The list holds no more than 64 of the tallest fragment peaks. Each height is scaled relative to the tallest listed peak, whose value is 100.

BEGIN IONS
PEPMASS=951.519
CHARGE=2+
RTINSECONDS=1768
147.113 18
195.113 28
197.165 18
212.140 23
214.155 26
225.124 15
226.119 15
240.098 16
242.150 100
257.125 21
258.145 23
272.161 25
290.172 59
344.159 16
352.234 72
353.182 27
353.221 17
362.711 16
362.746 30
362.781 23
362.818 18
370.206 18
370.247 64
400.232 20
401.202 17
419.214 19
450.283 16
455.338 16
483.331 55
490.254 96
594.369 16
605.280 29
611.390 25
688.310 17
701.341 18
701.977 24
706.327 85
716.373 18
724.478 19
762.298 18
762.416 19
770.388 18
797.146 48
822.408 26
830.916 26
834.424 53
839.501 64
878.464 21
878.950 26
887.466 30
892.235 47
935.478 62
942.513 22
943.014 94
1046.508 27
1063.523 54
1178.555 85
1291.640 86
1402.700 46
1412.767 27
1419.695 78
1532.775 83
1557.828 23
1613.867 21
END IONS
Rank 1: KLQLQLDQTKTDAEE[+14.0157]K
Reliability: 90%
Not ruled out: nothing close
PTMs: methylation on E15
Taxon: Dictyostelium discoideum
Order not fixed by the main ion series: none
Peaks accounted for: 147.11 = y1, 290.17 = y2, 419.21 = y3, 490.25 = y4, 605.28 = y5, 706.33 = y6, 834.42 = y7, 935.48 = y8, 1063.52 = y9, 1178.56 = y10, 1291.64 = y11, 1419.70 = y12, 1532.78 = y13, 830.92 = y14^2+, 887.47 = y15^2+, 370.25 = b3, 483.33 = b4, 611.39 = b5, 724.48 = b6, 839.50 = b7, 1412.77 = b12, 878.46 = b15^2+, 272.16 = y2-H2O, 401.20 = y3-H2O, 688.31 = y6-H2O, 1046.51 = y9-NH3, 701.34 = y12-H2O^2+, 822.41 = y14-NH3^2+, 878.95 = y15-NH3^2+, 352.23 = b3-H2O, 353.22 = b3-NH3, 594.37 = b5-NH3, 455.34 = a4, 942.51 = precursor-H2O^2+, 943.01 = precursor-NH3^2+, 214.16 = int(LQ-CO), 242.15 = int(LQ), 370.21 = int(QLQ)

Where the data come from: The origin of the sample is Dictyostelium discoideum. The sample was digested using trypsin. Note that the data were acquired on Q Exactive with HCD fragmentation.